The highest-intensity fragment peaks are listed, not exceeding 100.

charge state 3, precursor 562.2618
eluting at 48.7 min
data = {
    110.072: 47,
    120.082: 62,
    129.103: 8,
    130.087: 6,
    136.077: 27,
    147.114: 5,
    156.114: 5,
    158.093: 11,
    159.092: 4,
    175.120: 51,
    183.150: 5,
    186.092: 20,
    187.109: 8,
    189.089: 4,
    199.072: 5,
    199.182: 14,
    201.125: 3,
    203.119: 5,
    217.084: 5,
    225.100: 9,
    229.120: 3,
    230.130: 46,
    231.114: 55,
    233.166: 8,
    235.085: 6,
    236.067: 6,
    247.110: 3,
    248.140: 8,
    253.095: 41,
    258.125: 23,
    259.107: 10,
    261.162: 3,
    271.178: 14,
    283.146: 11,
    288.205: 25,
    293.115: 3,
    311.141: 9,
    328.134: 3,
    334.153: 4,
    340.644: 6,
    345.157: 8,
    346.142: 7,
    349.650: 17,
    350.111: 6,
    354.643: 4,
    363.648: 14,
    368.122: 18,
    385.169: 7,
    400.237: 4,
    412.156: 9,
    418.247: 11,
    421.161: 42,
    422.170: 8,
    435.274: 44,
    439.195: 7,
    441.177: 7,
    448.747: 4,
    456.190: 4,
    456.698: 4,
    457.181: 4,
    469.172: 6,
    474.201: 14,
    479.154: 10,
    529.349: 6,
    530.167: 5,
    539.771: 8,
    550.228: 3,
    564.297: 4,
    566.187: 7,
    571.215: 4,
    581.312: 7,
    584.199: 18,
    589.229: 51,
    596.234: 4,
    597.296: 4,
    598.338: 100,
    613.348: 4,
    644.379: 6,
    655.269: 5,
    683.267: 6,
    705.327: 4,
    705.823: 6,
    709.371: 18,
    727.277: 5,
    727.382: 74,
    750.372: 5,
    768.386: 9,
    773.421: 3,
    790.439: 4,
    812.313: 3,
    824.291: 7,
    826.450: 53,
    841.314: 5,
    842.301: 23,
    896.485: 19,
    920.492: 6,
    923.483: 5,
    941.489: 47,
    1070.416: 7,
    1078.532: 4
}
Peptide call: QFSEDHDVEYFLR
Probability correct: 99%
Modified residues: none
Formula: C76H105N19O25
Precursor error: +6.3 ppm
Cleavages seen: 8 of 12
Protein match: Beta-galactosidase (GLB1, P16278)
Position in protein: 97-109
Organism: Homo sapiens
Residues the ladder does not order: Q1-F2, S3-D5, H6-D7
Ion assignments:
imm H	110.072
imm F	120.082
imm Y	136.077
y1-NH3	158.093
y1	175.120
internal SE-CO	189.089
internal SE-H2O	199.072
internal VE-CO	201.125
internal SE	217.084
internal DH-CO	225.100
internal VE	229.120
internal FL-CO	233.166
a2	248.140
internal DH	253.095
b2-H2O	258.125
b2-NH3	259.107
internal FL	261.162
y2-NH3	271.178
internal YF-CO	283.146
y2	288.205
internal EY	293.115
internal YF	311.141
b3-H2O	345.157
b3-NH3	346.142
b6-H2O²⁺	363.648
internal DHD	368.122
y3-NH3	418.247
b7-H2O²⁺	421.161
y3	435.274
internal SEDH	469.172
b4-H2O	474.201
y8²⁺	539.771
y4-NH3	581.312
b5-H2O	589.229
y4	598.338
y11²⁺	705.327
y11²⁺ isotope	705.823
y5-H2O	709.371
b6-NH3	727.277
y5	727.382
y6	826.450
b7-H2O	841.314
b7-NH3	842.301
b9-NH3	1070.416
y8	1078.532

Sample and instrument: Source species: Homo sapiens. Precursors were fragmented using HCD.